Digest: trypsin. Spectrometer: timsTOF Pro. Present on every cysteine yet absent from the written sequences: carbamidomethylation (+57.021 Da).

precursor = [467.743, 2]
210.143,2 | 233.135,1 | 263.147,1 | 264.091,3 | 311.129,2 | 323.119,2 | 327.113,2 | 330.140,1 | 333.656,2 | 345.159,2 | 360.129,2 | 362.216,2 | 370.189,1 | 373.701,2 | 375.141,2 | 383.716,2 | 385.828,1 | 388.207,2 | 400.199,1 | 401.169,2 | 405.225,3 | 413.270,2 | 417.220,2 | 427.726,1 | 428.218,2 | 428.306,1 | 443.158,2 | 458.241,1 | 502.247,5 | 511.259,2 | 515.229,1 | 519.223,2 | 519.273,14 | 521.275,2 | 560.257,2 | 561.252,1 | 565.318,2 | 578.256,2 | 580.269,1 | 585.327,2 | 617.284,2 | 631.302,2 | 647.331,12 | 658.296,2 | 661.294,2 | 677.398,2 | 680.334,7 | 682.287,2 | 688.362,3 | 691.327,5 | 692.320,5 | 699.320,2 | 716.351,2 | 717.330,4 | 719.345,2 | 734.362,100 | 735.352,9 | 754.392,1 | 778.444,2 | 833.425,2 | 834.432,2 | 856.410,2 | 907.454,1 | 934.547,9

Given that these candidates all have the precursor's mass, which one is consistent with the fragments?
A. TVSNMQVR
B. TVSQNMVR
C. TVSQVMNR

Option B. The b and y ion matches total 5 for A, 7 for B and 5 for C.

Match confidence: very strong
Fragment assignments: 734.362 y6, 519.273 y4, 647.331 y5, 502.247 y4-NH3, 717.330 y6-NH3, 405.225 y3, 388.207 y3-NH3, 833.425 y7, 417.220 y7²⁺, 716.351 y6-H2O, 345.159 internal NMV, 661.294 b6, 330.140 internal SQN